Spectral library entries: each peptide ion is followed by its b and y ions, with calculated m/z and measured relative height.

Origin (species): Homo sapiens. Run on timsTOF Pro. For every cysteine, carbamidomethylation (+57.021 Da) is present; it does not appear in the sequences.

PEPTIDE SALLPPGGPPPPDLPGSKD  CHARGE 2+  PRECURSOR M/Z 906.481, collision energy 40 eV
272.160 86 b3
385.245 100 b4
482.297 91 b5
503.246 89 y5
616.330 87 y6
790.446 81 b9
925.463 61 y9
1022.515 45 y10
1119.568 28 y11
1176.589 80 y12
1196.631 53 b13
1233.611 32 y13
1330.664 33 y14
1427.717 37 y15
1540.801 89 y16

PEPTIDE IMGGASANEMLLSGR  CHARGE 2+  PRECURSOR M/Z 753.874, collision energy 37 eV
319.172 68 y3
432.257 86 y4
517.244 47 b6
545.341 59 y5
676.381 73 y6
805.424 39 y7
919.467 48 y8
990.504 80 y9
1077.536 57 y10
1148.573 59 y11
1262.616 20 y13
1275.607 39 b13
1393.656 100 y14

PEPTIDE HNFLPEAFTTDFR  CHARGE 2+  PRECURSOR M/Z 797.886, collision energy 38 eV
252.109 68 b2
322.187 45 y2
399.178 49 b3
512.262 29 b4
538.262 100 y4
639.310 62 y5
738.357 13 b6
786.378 32 y6
857.415 43 y7
986.458 26 y8
1083.510 91 y9
1196.595 35 y10
1343.663 68 y11

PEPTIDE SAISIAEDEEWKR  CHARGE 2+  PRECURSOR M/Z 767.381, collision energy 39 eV
272.160 74 b3
359.193 98 b4
472.277 98 b5
489.293 100 y3
618.336 56 y4
747.378 75 y5
862.405 46 y6
991.448 48 y7
1062.485 66 y8
1175.569 46 y9
1262.601 68 y10
1375.685 29 y11

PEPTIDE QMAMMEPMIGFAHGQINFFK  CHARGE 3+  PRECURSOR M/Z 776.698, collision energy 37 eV
260.106 27 b2
294.181 60 y2
427.232 98 y7^2
462.184 31 b4
495.761 49 y8^2
555.293 40 y4
593.224 48 b5
633.325 48 y11^2
668.377 16 y5
689.867 43 y12^2
722.267 59 b6
755.387 38 y13^2
803.914 100 y14^2
853.457 34 y7
868.435 67 y15^2
990.516 25 y8
999.475 54 y17^2
1034.994 41 y18^2
1061.553 46 y9
1100.514 42 y19^2
1208.621 25 y10
1265.643 31 y11

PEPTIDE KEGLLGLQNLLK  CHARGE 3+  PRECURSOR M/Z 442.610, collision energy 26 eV
315.166 39 b3
373.281 50 y3
428.250 43 b4
487.324 30 y4
541.334 58 b5
598.356 100 b6
599.364 5 y11^2
615.382 54 y5
711.440 27 b7
728.466 54 y6
785.488 40 y7

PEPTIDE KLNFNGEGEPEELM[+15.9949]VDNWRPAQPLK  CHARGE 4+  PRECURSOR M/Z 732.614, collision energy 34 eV
357.250 100 y3
495.238 57 b9^2
653.398 69 y6
662.362 64 y11^2
672.807 94 b12^2
674.362 45 b6
729.349 48 b13^2
735.880 97 y12^2
792.422 33 y13^2
803.405 64 b7
809.499 97 y7
860.426 49 b8
921.464 74 y15^2
969.991 88 y16^2
989.469 95 b9
1086.521 61 b10

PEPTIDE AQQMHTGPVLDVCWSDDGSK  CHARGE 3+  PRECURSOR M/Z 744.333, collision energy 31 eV
426.195 100 b8^2
475.729 67 b9^2
589.785 78 b11^2
754.330 48 b7
794.332 100 y7
954.362 44 y8
1063.535 39 b10
1178.562 60 b11
1281.542 38 y11

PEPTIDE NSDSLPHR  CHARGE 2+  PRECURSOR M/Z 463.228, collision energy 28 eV
312.178 62 y2
409.231 91 y3
522.315 74 y4
609.347 100 y5
724.374 89 y6
811.406 44 y7

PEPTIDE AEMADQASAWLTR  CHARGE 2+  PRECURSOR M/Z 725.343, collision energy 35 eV
332.127 71 b3
518.192 77 b5
575.330 100 y4
646.367 18 y5
733.399 61 y6
804.436 47 y7
932.495 50 y8
1047.522 63 y9
1118.559 33 y10

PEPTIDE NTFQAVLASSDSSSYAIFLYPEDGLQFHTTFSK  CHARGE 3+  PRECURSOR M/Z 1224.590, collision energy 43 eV
661.330 72 b6
753.865 94 y13^2
845.452 55 b8
1370.642 100 y24^2
1506.722 77 y13
1555.753 70 y28^2
1558.702 45 b15

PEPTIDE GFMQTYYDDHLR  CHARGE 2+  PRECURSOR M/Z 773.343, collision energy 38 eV
288.203 96 y2
336.138 68 b3
425.262 71 y3
464.196 73 b4
540.289 84 y4
565.244 76 b5
655.316 97 y5
818.379 100 y6
981.442 63 y7
1082.490 85 y8
1210.549 58 y9
1258.483 33 b10
1341.589 54 y10